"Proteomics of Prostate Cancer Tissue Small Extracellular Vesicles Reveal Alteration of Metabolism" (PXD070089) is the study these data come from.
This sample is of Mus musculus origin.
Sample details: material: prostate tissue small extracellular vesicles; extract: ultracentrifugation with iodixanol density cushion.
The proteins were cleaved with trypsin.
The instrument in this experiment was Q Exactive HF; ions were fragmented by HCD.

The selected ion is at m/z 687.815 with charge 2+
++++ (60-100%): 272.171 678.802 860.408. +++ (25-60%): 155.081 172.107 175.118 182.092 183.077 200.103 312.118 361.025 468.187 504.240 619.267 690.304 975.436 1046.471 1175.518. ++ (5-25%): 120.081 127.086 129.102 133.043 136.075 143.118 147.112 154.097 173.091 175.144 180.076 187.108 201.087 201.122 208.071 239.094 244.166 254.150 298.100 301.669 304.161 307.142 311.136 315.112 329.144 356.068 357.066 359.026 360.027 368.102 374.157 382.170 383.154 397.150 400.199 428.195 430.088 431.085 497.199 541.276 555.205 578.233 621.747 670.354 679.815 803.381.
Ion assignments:
172.107: a2
173.091: internal AE-CO
175.118: y1
182.092: b2-H2O
183.077: b2-NH3
200.103: b2
201.087: internal AE
304.161: y2
311.136: b3-H2O
312.118: b3-NH3
329.144: b3
382.170: b4-H2O
383.154: b4-NH3
497.199: b5-H2O
504.240: y4
555.205: b6-NH3
619.267: y5
678.802: precursor-H2O^2+
690.304: y6
803.381: y7
860.408: y8
975.436: y9
1046.471: y10
1175.518: y11
Call: QAEADGLADAEER
ID confidence: 0.90
Molecular formula: C54H87N17O25 | Monoisotopic mass: 1373.6059 Da | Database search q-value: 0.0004 | Protein: Myosin-4 (Myh4, Q5SX39) | Position in protein: 896-908 | Measured neutral mass: 1373.615 Da | Cleavage: one end was not made by the enzyme